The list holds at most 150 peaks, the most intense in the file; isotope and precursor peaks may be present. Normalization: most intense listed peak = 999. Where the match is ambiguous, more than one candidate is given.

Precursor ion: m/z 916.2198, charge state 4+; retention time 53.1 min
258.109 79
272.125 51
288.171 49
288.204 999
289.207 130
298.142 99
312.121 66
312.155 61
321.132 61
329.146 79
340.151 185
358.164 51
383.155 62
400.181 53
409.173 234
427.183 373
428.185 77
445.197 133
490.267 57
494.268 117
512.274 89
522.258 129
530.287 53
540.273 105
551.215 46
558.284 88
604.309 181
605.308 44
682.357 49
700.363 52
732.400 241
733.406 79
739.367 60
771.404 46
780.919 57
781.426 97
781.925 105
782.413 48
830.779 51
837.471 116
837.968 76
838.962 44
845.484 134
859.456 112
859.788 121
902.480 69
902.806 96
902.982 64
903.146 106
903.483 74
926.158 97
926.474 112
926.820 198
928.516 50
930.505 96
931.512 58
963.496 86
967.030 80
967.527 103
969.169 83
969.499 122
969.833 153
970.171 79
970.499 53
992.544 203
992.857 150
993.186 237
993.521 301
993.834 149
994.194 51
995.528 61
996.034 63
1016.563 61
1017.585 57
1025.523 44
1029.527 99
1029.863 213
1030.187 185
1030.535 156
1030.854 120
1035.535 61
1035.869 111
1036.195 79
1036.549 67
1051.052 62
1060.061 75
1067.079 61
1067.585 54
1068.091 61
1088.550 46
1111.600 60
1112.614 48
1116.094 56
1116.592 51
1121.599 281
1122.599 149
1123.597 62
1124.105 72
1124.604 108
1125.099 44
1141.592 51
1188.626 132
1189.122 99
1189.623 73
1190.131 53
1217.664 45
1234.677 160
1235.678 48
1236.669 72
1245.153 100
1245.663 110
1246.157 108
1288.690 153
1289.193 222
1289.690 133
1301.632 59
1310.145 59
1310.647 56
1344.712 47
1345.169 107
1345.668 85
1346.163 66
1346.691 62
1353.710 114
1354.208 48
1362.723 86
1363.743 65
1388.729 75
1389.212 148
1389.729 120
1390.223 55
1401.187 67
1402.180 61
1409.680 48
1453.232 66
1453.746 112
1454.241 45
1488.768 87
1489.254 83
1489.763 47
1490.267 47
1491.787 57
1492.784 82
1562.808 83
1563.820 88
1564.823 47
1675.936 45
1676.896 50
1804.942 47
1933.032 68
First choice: ELDSLQAEAESLENTVKELAEQLEFIKNSDIR, probability 0.99
Mods: none
Chemical formula: C157H257N41O59
Calculated mass: 3660.8370 Da
Precursor mass error: +3.6 ppm
Explained intensity: 61%
Cleavages seen: 26 of 31
Measured neutral mass: 3660.850 Da
Stretches of unproven order: E1-D3, E13-N14, S29-D30, I31-R32
Marked peaks:
288.204  y2
427.183  b4-H2O
993.521  y26³⁺ iso2
1121.599  y9
732.400  y6
993.186  y26³⁺ iso1
1289.193  y22²⁺ iso1
992.544  y8
340.151  b3-H2O
604.309  y5
1234.677  y10
1288.690  y22²⁺
969.833  y25³⁺ iso2
992.857  y26³⁺
1122.599  y9 iso1
845.484  y7
1289.690  y22²⁺ iso2
445.197  b4
1188.626  y20²⁺
289.207  y2 iso1
969.499  y25³⁺ iso1
859.788  y22³⁺ iso1
1453.746  y25²⁺ iso1
859.456  y22³⁺
1035.869  y27³⁺ iso1
1245.663  y21²⁺ iso1
1246.157  y21²⁺ iso2
903.146  y23³⁺ iso2
540.273  b5-H2O
781.925  y13²⁺
967.527  y16²⁺ iso1
1245.153  y21²⁺
1189.122  y20²⁺ iso1
926.158  y24³⁺
902.806  y23³⁺ iso1
1563.820  y13 iso1
558.284  b5
1488.768  y26²⁺
1362.723  y11
1562.808  y13
969.169  y25³⁺
1492.784  y12 iso1
967.030  y16²⁺
329.146  int. QAE
258.109  int. EQ
733.406  y6 iso1
1036.195  y27³⁺ iso2
970.171  y25³⁺ iso3
428.185  b4-H2O iso1
1388.729  y24²⁺
903.483  y23³⁺ iso3
1189.623  y20²⁺ iso2
1236.669  y21-NH3²⁺
902.480  y23³⁺
1933.032  y16
1453.232  y25²⁺
1123.597  y9 iso2
1068.091  y18²⁺ iso2
1016.563  y17²⁺
1035.535  y27³⁺
1067.079  y18²⁺
739.367  b7-H2O
490.267  y4
1491.787  y12
1067.585  y18²⁺ iso1
400.181  int. QAEA
1190.131  y20²⁺ iso3
530.287  a5
358.164  b3
272.125  int. AEA
1235.678  y10 iso1
1804.942  y15
1344.712  y11-H2O
1564.823  y13 iso2
1675.936  y14
1454.241  y25²⁺ iso2
1217.664  y10-NH3
605.308  y5 iso1

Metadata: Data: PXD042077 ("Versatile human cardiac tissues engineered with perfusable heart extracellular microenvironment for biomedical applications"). Derived from Sus scrofa domesticus. Conditions of this sample: material: decellularized heart extracellular matrix hydrogel. Proteins were digested with trypsin. Acquired on Q Exactive HF with HCD.